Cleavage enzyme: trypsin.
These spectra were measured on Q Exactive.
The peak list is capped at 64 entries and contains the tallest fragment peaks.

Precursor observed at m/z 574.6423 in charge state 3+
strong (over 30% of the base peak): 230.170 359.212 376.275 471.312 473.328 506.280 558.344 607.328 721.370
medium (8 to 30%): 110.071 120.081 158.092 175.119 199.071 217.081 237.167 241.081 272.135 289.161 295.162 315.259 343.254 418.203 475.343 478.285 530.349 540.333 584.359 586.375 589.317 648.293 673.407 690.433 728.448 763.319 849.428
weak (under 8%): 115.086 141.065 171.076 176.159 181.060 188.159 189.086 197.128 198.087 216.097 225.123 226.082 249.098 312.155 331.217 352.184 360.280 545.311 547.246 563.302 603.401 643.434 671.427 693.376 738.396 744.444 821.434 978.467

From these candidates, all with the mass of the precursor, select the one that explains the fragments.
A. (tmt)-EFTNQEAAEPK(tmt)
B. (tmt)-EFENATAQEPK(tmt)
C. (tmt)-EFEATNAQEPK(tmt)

Best fit: A

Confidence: confident, 99%
Assigned peaks:
376.275,y1
473.328,y2
237.167,y2^2
673.407,y4
744.444,y5
359.212,b1
506.280,b2
607.328,b3
721.370,b4
849.428,b5
978.467,b6
584.359,y3-H2O
589.317,b3-H2O
331.217,a1
478.285,a2
693.376,a4
821.434,a5
198.087,int. TN-H2O
216.097,int. TN
120.081,Imm-F
230.170,whole tag